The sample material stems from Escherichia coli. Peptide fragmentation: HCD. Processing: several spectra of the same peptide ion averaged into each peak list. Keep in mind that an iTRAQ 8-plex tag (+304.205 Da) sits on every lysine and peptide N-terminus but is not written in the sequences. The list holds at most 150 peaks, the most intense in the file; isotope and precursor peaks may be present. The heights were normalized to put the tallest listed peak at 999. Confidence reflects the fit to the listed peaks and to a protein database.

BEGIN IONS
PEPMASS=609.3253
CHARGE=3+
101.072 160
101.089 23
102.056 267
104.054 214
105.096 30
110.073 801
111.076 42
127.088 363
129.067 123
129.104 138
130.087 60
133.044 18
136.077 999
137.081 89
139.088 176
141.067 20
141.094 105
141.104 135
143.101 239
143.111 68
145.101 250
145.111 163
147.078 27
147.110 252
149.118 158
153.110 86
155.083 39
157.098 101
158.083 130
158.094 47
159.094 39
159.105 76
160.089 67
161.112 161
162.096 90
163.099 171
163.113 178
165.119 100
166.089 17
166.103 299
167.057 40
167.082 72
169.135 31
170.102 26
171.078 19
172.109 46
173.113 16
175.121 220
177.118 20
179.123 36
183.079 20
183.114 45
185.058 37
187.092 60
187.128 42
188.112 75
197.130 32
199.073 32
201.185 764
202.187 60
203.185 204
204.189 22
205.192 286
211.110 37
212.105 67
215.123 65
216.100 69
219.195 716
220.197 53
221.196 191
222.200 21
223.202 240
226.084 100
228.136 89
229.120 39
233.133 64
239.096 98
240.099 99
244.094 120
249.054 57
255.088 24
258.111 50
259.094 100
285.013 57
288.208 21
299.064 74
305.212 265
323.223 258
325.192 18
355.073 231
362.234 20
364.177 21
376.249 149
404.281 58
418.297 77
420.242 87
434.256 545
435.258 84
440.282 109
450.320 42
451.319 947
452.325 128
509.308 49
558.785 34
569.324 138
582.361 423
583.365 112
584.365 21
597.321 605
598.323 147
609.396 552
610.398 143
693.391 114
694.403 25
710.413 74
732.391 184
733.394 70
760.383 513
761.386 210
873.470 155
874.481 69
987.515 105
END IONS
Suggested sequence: EYYLNEQMK (very strong)
PTMs: only the fixed ones
Formula: C68[13C]14H128N18[15N]2O24S
Share of listed intensity explained: 37%
Organism: Escherichia coli
Order not shown by the fragments: none
Labelled peaks: 101.072 = imm(Q), 102.056 = imm(E), 104.054 = imm(M), 136.077 = imm(Y), 137.081 = imm(Y) isotope, 305.212 = cleaved tag, 434.256 = b1, 435.258 = b1 isotope, 451.319 = y1, 452.325 = y1 isotope, 569.324 = a2, 582.361 = y2, 583.365 = y2 isotope, 584.365 = y2 2nd isotope, 597.321 = b2, 598.323 = b2 isotope, 693.391 = y3-NH3, 694.403 = y3-NH3 isotope, 710.413 = y3, 732.391 = a3, 733.394 = a3 isotope, 760.383 = b3, 761.386 = b3 isotope, 873.470 = b4, 874.481 = b4 isotope, 987.515 = b5